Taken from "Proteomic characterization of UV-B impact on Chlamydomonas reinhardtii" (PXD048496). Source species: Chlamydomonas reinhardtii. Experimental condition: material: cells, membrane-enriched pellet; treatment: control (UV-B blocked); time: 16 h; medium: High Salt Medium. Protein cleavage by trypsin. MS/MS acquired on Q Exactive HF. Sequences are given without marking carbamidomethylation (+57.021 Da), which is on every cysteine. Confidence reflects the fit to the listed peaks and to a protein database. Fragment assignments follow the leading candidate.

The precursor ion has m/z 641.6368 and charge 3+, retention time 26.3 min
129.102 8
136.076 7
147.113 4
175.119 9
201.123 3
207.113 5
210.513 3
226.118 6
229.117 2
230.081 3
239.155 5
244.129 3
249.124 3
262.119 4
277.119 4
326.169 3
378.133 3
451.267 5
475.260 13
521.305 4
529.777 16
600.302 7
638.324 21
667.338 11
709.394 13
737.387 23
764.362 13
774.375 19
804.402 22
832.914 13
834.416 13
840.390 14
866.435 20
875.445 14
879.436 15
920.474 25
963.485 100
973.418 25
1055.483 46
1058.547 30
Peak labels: imm. Y = 136.08, y1 = 175.12, int VPE = 326.17, y4 = 475.26, y5 = 638.32, y6 = 737.39, y7 = 866.44, y8 = 963.49
First choice: GAQDDMDKVPEVYSNVR
Match confidence: 0.90
Other contenders: none
Modified residues: none
Intensity explained: 35%
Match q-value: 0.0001
From protein: FAD-binding domain-containing protein (CHLRE_11g468350v5, A0A2K3D846)
Position in protein: 483-499
Protein's organism: Chlamydomonas reinhardtii
Residues whose order the peaks leave open: G1-V9, S14-V16